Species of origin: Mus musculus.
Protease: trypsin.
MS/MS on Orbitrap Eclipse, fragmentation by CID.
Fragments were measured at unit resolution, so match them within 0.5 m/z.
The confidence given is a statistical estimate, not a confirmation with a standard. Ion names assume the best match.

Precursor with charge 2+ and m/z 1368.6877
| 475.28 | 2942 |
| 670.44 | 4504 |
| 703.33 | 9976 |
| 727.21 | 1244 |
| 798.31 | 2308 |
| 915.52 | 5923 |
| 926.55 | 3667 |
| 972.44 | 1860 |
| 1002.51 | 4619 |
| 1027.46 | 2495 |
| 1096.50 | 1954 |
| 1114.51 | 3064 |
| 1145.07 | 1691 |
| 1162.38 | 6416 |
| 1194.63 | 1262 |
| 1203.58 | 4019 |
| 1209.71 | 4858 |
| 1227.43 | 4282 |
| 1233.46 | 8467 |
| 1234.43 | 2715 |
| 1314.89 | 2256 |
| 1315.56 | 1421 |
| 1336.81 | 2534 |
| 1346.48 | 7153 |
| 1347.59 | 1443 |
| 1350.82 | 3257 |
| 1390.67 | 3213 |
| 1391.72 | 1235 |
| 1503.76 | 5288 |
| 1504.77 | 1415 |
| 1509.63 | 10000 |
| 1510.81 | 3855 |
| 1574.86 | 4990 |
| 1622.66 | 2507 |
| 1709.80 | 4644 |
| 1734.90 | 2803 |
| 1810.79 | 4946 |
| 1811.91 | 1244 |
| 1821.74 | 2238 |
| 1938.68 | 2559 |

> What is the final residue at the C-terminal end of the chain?
It is arginine (R).

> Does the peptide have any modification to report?
Yes, it carries a TMT 6/10/11-plex tag on the N-terminus and carbamidomethylation on C14.

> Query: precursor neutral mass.
First m/z − 1.00728, then × 2: 2735.361 Da.

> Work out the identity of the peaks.
| m/z | ion |
|---|---|
| 475.28 | y(5) |
| 703.33 | y(7) |
| 915.52 | y(9) |
| 1002.51 | y(10) |
| 1162.38 | y(11) |
| 1233.46 | y(12) |
| 1346.48 | y(13) |
| 1509.63 | y(14) |
| 1622.66 | y(15) |
| 1709.80 | y(16) |
| 1810.79 | y(17) |
| 1938.68 | y(18) |
| 1203.58 | y(23)++ |
| 670.44 | b(4) |
| 727.21 | b(5) |
| 798.31 | b(6) |
| 926.55 | b(7) |
| 1027.46 | b(8) |
| 1114.51 | b(9) |
| 1227.43 | b(10) |
| 1390.67 | b(11) |
| 1503.76 | b(12) |
| 1574.86 | b(13) |
| 1734.90 | b(14) |
| 1821.74 | b(15) |
| 1194.63 | y(23)-H2O++ |
| 1096.50 | b(9)-H2O |
| 1209.71 | b(10)-H2O |
| 1234.43 | y(12) M+1 |
| 1347.59 | y(13) M+1 |
| 1391.72 | b(11) M+1 |
| 1504.77 | b(12) M+1 |
| 1510.81 | y(14) M+1 |
| 1811.91 | y(17) M+1 |

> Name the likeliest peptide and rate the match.
(tmt)-TPLEGAQTSIYLAC(cam)SPDVEGVSGR 99%

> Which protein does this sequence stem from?
Retinol dehydrogenase 14 (Rdh14, Q9ERI6), residues 276 to 299.

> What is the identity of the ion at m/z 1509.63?
The m/z 1509.63 peak is y(14), meaning the last 14 residues (YLACSPDVEGVSGR), charge 1+.